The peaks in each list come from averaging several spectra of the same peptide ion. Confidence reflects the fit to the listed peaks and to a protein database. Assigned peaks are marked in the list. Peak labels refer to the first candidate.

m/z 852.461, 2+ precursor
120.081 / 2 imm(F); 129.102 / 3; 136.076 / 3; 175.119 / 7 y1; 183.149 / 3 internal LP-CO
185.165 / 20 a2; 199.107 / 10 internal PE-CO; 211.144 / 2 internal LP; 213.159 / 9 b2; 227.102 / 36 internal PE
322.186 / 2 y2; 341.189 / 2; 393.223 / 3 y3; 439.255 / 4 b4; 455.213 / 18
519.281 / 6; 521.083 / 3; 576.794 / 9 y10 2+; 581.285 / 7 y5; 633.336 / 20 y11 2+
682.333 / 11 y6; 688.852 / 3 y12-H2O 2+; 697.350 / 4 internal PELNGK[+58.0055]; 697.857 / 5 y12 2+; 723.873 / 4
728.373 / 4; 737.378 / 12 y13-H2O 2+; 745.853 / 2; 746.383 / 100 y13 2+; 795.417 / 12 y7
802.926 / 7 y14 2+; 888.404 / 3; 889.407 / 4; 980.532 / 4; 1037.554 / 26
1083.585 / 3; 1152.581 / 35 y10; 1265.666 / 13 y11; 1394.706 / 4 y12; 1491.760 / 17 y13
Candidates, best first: {"VLPELNGK[+58.0055]LTGMAFR": "99%"}
PTMs: carboxymethylation on K8; Calculated mass: 1702.9076 Da; Explained intensity: 81%; Bond coverage: 11 of 14; Source protein: Glyceraldehyde-3-phosphate dehydrogenase A (gapA, P0A9B2); Residues: 218-232; Organism: Escherichia coli; Residues the ladder does not order: N6-K8, G11-M12

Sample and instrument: The sample was obtained from Escherichia coli. Tandem mass spectra were obtained by HCD.